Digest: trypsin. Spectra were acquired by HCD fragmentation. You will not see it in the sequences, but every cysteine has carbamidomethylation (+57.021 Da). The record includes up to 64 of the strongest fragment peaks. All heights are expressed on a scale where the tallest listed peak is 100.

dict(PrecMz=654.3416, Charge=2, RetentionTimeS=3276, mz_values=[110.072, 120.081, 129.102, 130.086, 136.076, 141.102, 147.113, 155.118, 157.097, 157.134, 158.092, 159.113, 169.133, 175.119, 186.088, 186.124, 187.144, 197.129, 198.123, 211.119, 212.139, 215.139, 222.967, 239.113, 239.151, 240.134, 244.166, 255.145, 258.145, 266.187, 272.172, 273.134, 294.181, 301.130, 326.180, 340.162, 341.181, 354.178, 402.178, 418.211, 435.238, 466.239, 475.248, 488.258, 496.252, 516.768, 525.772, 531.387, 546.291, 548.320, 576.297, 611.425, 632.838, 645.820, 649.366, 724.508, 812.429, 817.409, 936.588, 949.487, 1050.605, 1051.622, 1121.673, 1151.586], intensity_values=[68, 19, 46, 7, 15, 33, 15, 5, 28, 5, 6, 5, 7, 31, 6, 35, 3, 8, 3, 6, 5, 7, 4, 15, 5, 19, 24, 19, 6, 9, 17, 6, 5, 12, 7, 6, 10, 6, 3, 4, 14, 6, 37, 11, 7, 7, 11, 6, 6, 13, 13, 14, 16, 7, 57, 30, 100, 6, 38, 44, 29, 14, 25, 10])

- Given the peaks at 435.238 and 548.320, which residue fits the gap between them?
  The difference is 113.082, which corresponds to leucine or isoleucine (L/I), residue mass 113.084.

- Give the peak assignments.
  immonium H at 110.07; a1 at 129.10; immonium Y at 136.08; b1 at 157.10; y1-NH3 at 158.09; y1 at 175.12; int. TI-CO at 187.14; int. TI-H2O at 197.13; int. TH-CO at 211.12; int. TI at 215.14; int. TH at 239.11; b2-H2O at 240.13; y2-NH3 at 255.15; b2 at 258.15; y2 at 272.17; int. HY-CO at 273.13; int. HY at 301.13; int. TTH at 340.16; b3-H2O at 341.18; int. THY at 402.18; y3-NH3 at 418.21; y3 at 435.24; y7-H2O^2 at 466.24; y7^2 at 475.25; b4 at 496.25; y8-H2O^2 at 516.77; y8^2 at 525.77; y4 at 548.32; y9^2 at 576.30; y5 at 649.37; y6 at 812.43; y7 at 949.49; y9 at 1151.59

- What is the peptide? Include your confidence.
  (carb)-ITTHYTIYPR (confident, 99%)

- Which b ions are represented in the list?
  b1, b2 and b4.